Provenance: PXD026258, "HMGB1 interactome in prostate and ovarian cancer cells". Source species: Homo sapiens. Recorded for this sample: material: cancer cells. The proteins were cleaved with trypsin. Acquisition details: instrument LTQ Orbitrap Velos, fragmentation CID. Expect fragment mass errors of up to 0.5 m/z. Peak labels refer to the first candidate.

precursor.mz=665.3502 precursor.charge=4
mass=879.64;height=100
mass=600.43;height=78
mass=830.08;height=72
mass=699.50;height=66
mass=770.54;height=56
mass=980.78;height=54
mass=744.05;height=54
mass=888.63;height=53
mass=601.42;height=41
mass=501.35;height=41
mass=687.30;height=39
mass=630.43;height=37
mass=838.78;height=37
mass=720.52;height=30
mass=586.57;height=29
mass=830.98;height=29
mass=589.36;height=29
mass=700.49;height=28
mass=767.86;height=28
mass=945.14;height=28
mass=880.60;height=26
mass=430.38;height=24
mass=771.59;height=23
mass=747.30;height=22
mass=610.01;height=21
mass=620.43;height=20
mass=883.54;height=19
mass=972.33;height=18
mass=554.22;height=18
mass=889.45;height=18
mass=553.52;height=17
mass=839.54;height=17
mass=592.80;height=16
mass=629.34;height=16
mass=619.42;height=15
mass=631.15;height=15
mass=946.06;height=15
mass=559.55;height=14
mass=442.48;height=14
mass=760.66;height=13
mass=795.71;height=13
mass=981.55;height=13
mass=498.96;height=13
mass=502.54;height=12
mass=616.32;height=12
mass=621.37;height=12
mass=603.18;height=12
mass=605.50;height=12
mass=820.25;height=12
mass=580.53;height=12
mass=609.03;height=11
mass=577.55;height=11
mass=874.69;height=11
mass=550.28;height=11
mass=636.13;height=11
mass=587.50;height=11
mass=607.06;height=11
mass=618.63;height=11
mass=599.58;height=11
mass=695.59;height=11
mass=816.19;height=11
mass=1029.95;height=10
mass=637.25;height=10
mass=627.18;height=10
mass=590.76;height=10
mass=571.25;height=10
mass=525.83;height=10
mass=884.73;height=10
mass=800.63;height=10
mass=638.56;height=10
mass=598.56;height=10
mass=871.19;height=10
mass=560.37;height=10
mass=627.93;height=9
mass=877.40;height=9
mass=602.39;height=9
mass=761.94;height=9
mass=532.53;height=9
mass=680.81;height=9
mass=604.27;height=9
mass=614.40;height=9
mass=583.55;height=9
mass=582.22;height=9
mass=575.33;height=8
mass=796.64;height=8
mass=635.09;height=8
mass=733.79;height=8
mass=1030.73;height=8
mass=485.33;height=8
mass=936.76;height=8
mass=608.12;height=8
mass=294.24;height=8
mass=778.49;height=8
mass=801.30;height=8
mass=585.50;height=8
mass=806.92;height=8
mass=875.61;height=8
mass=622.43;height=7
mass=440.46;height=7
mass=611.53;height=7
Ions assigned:
* 430.38 = y4
* 501.35 = y5 +A
* 600.43 = y6 +V
* 699.50 = y7 +V
* 770.54 = y8 +A
* 883.54 = y9 +L
* 877.40 = b8
* 838.78 = b15++
* 888.63 = b16++ +V
* 945.14 = b17++ +L
* 980.78 = b18++ +A
* 830.08 = b15-H2O++
* 879.64 = b16-H2O++
* 502.54 = y5 isotope
* 601.42 = y6 isotope
* 700.49 = y7 isotope
* 771.59 = y8 isotope
* 884.73 = y9 isotope
First choice: NAM[Oxidation]QIVGFMDHEAESVLAVVAAVLK [70%]; alternatively NAMQIVGFM[Oxidation]DHEAESVLAVVAAVLK [30%]
Too few site-determining ions to place the modification firmly.
Protein match: Unconventional myosin-Ib (MYO1B, O43795)
Protein's organism: Homo sapiens
Precursor neutral mass: 2657.372 Da